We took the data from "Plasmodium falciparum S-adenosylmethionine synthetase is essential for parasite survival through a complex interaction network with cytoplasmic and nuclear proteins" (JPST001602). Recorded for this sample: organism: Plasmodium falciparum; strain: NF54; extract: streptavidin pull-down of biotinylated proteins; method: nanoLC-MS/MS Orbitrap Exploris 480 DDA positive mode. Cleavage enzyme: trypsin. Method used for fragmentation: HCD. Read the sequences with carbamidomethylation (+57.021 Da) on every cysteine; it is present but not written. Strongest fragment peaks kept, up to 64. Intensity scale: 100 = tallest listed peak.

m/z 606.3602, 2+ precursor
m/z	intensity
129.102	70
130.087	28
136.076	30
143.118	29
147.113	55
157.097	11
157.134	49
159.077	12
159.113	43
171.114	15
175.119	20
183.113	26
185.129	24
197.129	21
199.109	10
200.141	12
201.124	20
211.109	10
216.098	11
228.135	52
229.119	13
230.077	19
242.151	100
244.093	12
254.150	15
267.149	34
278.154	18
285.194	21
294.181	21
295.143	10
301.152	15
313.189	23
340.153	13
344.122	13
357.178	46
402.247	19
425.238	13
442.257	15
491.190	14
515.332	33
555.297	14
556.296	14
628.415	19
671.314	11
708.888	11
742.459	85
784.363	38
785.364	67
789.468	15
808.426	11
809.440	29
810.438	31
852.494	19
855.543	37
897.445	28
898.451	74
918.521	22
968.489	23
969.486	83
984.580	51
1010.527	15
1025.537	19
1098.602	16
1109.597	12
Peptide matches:
1. LNEINILLNR 99%
Elemental formula: C53H94N16O16
Intensity explained: 23%
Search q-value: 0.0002
Observed mass: 1210.706 Da
Ion assignments:
175.119 → y1 +R
402.247 → y3 +LN
515.332 → y4 +L
628.415 → y5 +I
742.459 → y6 +N
855.543 → y7 +I
984.580 → y8 +E
228.135 → b2 +LN
357.178 → b3 +E
211.109 → b2-17
340.153 → b3-17
200.141 → a2